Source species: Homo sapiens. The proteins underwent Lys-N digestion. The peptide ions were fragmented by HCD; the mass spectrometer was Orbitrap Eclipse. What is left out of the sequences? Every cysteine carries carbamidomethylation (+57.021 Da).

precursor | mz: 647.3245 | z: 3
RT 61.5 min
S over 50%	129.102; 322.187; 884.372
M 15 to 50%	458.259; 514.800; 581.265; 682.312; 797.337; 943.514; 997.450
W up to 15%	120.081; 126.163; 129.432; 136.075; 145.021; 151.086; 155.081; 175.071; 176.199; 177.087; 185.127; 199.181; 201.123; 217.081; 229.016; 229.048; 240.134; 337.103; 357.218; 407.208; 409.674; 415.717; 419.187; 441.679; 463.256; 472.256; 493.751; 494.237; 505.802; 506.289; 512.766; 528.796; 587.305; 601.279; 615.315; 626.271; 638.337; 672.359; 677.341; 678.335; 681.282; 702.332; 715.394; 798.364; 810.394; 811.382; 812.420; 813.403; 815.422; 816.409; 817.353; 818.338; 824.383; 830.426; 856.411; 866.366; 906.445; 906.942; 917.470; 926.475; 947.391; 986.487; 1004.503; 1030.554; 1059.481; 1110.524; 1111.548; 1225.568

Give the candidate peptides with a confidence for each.
KTDLEKDIISDTSGDFR - almost certain

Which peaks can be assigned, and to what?
F immonium = 120.081 | int IS = 201.123 | int TD = 217.081 | y2 = 322.187 | b7-NH3++ = 407.208 | b7++ = 415.717 | b4 = 458.259 | b8-H2O++ = 463.256 | b8++ = 472.256 | y4 = 494.237 | b9++ = 528.796 | y5 = 581.265 | b5 = 587.305 | y12++ = 677.341 | y6 = 682.312 | b6 = 715.394 | y7 = 797.337 | b7-H2O = 812.420 | b7-NH3 = 813.403 | b7 = 830.426 | y8-H2O = 866.366 | y8 = 884.372 | y16++ = 906.445 | y16++ iso1 = 906.942 | b8-NH3 = 926.475 | b8 = 943.514 | y9 = 997.450 | y10 = 1110.524 | y11 = 1225.568

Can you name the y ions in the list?
y2, y4, y5, y6, y7, y8, y9, y10, y11, y12 and y16.